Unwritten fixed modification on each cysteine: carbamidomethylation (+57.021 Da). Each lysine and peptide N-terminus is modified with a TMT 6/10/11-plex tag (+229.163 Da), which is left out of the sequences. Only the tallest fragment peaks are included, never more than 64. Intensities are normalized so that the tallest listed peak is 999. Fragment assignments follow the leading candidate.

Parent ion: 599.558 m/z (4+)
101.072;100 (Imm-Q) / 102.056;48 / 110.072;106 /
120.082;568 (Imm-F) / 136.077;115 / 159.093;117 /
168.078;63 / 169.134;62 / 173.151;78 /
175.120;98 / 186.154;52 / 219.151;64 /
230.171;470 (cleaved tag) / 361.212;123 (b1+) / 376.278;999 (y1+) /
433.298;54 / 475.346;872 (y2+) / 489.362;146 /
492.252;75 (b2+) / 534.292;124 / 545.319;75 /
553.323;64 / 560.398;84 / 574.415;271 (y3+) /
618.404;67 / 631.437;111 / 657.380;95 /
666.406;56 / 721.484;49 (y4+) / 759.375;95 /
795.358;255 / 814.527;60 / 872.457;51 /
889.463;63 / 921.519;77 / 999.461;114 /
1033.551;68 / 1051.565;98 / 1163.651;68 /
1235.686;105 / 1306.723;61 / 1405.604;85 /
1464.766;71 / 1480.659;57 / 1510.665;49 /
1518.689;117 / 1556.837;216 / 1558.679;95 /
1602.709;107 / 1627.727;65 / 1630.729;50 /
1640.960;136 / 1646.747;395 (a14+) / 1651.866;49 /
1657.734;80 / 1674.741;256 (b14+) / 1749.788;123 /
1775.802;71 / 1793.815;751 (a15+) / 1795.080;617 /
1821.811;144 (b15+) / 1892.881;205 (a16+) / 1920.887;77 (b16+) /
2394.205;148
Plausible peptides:
1) MMTSDTQQGSVIGAFVVK and a calcium ion in place of two protons (+37.947 Da), position not fixed by the fragments - tentative
Measured neutral mass: 2394.203 Da

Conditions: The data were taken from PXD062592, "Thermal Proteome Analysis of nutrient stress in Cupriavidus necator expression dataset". Biological source: Cupriavidus necator H16. Conditions of this sample: strain: H16; material: cells. Digestion of the proteins employed trypsin. These spectra were measured on Q Exactive. Peaks come from MaxQuant's processed lists, in which most multiply charged fragments are given as 1+.